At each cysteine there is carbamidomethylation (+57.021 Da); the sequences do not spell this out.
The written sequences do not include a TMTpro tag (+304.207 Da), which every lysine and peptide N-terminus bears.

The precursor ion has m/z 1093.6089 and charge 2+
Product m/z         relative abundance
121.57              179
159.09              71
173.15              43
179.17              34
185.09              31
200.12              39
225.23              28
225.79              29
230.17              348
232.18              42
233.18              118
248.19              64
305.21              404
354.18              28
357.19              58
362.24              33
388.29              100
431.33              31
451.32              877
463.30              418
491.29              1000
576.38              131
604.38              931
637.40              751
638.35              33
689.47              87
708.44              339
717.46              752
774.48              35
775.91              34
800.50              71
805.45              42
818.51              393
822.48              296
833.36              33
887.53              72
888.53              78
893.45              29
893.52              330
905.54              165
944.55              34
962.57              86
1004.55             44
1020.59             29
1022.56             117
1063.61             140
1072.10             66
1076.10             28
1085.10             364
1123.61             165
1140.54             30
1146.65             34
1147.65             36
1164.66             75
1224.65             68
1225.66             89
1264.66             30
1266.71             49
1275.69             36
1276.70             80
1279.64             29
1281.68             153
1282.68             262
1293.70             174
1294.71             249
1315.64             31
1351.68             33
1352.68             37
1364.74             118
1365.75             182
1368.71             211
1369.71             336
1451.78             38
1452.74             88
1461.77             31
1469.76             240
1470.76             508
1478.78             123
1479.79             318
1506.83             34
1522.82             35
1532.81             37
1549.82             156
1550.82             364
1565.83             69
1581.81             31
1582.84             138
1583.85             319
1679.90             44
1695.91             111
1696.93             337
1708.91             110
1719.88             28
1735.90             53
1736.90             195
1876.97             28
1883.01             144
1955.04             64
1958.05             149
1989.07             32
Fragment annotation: y_1 +K 451.32, y_2 +W 637.40, y_3 +A 708.44, y_4 +N 822.48, y_5 +A 893.52, y_6 +E 1022.56, y_7 +T 1123.61, y_8 +T 1224.65, y_9 +G 1281.68, y_10 +S 1368.71, y_11 +T 1469.76, y_12 +L 1582.84, y_13 +L 1695.91, b_1 +W 491.29, b_2 +L 604.38, b_3 +L 717.46, b_4 +T 818.51, b_5 +S 905.54, b_6 +G 962.57, b_7 +T 1063.61, b_8 +T 1164.66, b_9 +E 1293.70, b_10 +A 1364.74, b_11 +N 1478.78, b_12 +A 1549.82, b_13 +W 1735.90, y_4-NH3 805.45, y_6-H2O 1004.55, y_10-NH3 1351.68, b_4-H2O 800.50, b_5-H2O 887.53, b_6-H2O 944.55, b_8-H2O 1146.65, b_9-H2O 1275.69, b_11-NH3 1461.77, a_1 463.30, a_2 576.38, a_3 689.47, p-NH3²⁺ 1085.10, immonium W 159.09, whole tag 305.21, b_5-H2O M+1 888.53, b_8-H2O M+1 1147.65, y_8 M+1 1225.66, b_9 M+1 1294.71, y_10-NH3 M+1 1352.68, b_10 M+1 1365.75, y_10 M+1 1369.71
Leading candidate: WLLTSGTTEANAWK
Conf.: near certain, 99%
Other possibilities: n/a
Mods: only the fixed ones
Chemical formula: C88[13C]14H158N20[15N]4O28
Calculated monoisotopic mass: 2185.2028 Da
Precursor error: +0.2 ppm
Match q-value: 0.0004
From protein: Streptavidin (P22629)
Position in protein: 132-145
Species: Streptomyces avidinii
Measured neutral mass: 2185.203 Da
Cleavage: one end was not made by the enzyme

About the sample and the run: In terms of species, the sample is from Mus musculus. Sample details: extract: streptavidin-enriched biotinylated proteins; fraction: fraction 11. Proteolysis was carried out with trypsin. Frag. method: HCD.